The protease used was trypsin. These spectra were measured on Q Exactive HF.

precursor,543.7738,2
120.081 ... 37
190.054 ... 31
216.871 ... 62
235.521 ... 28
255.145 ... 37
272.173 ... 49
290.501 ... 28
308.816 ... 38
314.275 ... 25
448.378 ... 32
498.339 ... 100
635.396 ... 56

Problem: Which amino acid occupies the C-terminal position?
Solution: Arginine, R.

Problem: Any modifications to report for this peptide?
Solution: Yes, the peptide is modified: acetylation on the N-terminus and oxidation on M1.

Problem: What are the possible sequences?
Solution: {"(+42.01)-M(+15.99)DFHLIPR": "99%"}

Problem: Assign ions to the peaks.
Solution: 120.081 is imm. F | 190.054 is b1 | 255.145 is y2-NH3 | 272.173 is y2 | 498.339 is y4 | 635.396 is y5

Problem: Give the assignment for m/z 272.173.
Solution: At m/z 272.173 the ion is y2, which denotes the last 2 residues (PR), charge 1+.